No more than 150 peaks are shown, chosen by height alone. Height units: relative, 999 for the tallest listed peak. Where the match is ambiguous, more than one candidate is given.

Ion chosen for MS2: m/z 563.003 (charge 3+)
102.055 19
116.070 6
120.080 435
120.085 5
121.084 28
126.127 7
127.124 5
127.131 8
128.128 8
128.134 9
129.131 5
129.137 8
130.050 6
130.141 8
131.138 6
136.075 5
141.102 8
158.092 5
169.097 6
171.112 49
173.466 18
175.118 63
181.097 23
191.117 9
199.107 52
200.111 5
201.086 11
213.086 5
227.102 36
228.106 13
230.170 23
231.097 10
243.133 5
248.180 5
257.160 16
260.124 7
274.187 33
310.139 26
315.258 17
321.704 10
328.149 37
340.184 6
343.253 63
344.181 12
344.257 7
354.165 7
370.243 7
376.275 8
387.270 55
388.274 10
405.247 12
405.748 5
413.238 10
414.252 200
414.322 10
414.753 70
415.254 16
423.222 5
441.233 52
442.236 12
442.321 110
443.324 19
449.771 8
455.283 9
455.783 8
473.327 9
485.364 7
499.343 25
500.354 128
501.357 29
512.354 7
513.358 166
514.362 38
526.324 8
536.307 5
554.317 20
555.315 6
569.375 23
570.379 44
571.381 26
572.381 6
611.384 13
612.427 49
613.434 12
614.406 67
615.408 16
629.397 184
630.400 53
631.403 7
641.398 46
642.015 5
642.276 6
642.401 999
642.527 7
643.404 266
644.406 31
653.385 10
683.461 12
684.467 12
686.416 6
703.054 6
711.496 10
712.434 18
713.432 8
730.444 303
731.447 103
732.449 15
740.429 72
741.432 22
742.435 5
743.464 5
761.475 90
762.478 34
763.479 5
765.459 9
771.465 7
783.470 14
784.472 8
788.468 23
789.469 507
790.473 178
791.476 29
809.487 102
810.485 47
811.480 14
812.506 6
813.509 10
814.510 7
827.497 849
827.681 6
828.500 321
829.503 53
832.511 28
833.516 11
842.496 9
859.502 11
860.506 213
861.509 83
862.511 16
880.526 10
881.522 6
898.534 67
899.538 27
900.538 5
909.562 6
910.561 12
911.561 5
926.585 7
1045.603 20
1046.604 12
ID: [TMT6plex]-LVAEFAPTELIVR (99%)
Modified residues: a TMT 6/10/11-plex tag on the N-terminus; Monoisotopic mass: 1685.9919 Da; Cleavages seen: 12 of 12; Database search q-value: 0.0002; Measured neutral mass: 1685.987 Da; Order taken from the database: none
Identified fragments: 175.118 [y1+], 274.187 [y2+], 387.270 [y3+], 500.354 [y4+], 629.397 [y5+], 730.444 [y6+], 827.497 [y7+], 414.252 [y7++], 898.534 [y8+], 449.771 [y8++], 1045.603 [y9+], 343.253 [b1+], 442.321 [b2+], 513.358 [b3+], 642.401 [b4+], 789.469 [b5+], 860.506 [b6+], 158.092 [y1-NH3+], 257.160 [y2-NH3+], 370.243 [y3-NH3+], 611.384 [y5-H2O+], 712.434 [y6-H2O+], 809.487 [y7-H2O+], 405.247 [y7-H2O++], 880.526 [y8-H2O+], 771.465 [b5-H2O+], 842.496 [b6-H2O+], 315.258 [a1+], 485.364 [a3+], 614.406 [a4+], 761.475 [a5+], 832.511 [a6+], 141.102 [int(AP-CO)], 169.097 [int(AP)], 171.112 [int(VA)], 181.097 [int(PT-H2O)], 199.107 [int(PT)], 201.086 [int(AE)], 213.086 [int(TE-H2O)], 231.097 [int(TE)], 243.133 [int(EL)], 310.139 [int(PTE-H2O)], 328.149 [int(PTE)], 344.181 [int(TEL)], 441.233 [int(PTEL)], 455.283 [int(ELIV)], 554.317 [int(PTELI)], 653.385 [int(PTELIV)], 102.055 [immonium E], 120.080 [immonium F], 230.170 [cleaved tag], 126.127 [reporter], 127.124 [reporter], 127.131 [reporter], 128.128 [reporter], 128.134 [reporter], 129.131 [reporter], 129.137 [reporter], 130.141 [reporter], 131.138 [reporter], 121.084 [immonium F iso1], 200.111 [int(PT) iso1], 344.257 [b1+ iso1], 388.274 [y3+ iso1], 405.748 [y7-H2O++ iso1], 414.753 [y7++ iso1], 415.254 [y7++ iso2], 442.236 [int(PTEL) iso1], 443.324 [b2+ iso1], 501.357 [y4+ iso1], 514.362 [b3+ iso1], 555.315 [int(PTELI) iso1], 615.408 [a4+ iso1], 630.400 [y5+ iso1], 631.403 [y5+ iso2], 643.404 [b4+ iso1], 644.406 [b4+ iso2], 713.432 [y6-H2O+ iso1], 731.447 [y6+ iso1], 732.449 [y6+ iso2], 762.478 [a5+ iso1], 763.479 [a5+ iso2], 790.473 [b5+ iso1], 791.476 [b5+ iso2], 810.485 [y7-H2O+ iso1], 828.500 [y7+ iso1], 829.503 [y7+ iso2], 833.516 [a6+ iso1], 861.509 [b6+ iso1], 862.511 [b6+ iso2], 881.522 [y8-H2O+ iso1], 899.538 [y8+ iso1], 900.538 [y8+ iso2], 1046.604 [y9+ iso1]

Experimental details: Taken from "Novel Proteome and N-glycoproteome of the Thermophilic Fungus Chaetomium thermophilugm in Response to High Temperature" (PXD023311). Source organism: Thermochaetoides thermophila. The sample: strain: CGMCC 3.17990; material: mycelium; medium: CCM medium; time: 3 days growth; temperature: 30, 50 and 55 °C mixed in one TMT set; fraction: 10. The protease here was trypsin. Fragmentation by HCD; spectra measured on Q Exactive Plus.